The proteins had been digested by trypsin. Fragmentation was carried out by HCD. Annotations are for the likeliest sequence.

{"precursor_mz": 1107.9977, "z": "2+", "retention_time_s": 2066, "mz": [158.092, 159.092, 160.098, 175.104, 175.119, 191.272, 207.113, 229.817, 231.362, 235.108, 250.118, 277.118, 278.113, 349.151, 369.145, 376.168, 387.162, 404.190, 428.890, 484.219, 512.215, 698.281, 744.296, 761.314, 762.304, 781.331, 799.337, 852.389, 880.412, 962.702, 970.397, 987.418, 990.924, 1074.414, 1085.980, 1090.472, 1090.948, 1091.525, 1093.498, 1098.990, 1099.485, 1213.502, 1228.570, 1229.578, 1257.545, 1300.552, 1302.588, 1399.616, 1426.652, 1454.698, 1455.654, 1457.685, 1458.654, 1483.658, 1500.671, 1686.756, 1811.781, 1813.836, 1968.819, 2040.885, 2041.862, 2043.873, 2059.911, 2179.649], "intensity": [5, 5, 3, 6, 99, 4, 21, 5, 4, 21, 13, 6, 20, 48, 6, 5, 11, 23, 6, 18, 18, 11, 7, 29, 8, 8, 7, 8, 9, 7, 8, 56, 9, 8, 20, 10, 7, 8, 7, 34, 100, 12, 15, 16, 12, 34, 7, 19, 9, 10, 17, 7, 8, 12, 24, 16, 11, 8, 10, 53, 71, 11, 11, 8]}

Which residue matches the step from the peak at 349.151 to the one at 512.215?
With a residue mass of 163.063, tyrosine (Y) matches the gap of 163.064.

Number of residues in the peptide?
18 amino acid residues.

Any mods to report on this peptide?
None to report.

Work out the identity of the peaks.
175.119 -> y1 +R; 404.190 -> y3 +ND; 761.314 -> y6 +NNE; 987.418 -> y8 +PE; 852.389 -> y14++; 990.924 -> y16++ +NY; 235.108 -> b2 +AY; 349.151 -> b3 +N; 512.215 -> b4 +Y; 698.281 -> b5 +W; 799.337 -> b6 +T; 1228.570 -> b10; 1454.698 -> b12 +PE; 1811.781 -> b15 +NNE; 2040.885 -> b17 +ND; 158.092 -> y1-NH3; 387.162 -> y3-NH3; 744.296 -> y6-NH3; 970.397 -> y8-NH3; 1213.502 -> y10-NH3; 1300.552 -> y11-NH3; 1399.616 -> y12-NH3; 1500.671 -> y13-NH3; 1686.756 -> y14-NH3; 781.331 -> b6-H2O; 880.412 -> b7-H2O; 207.113 -> a2; 484.219 -> a4; 1098.990 -> parent-H2O++; 1099.485 -> parent-NH3++; 250.118 -> internal YN-CO; 278.113 -> internal YN; 159.092 -> imm W; 1229.578 -> b10 isotope

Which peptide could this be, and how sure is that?
AYNYWTVSSRPENNENDR, 0.99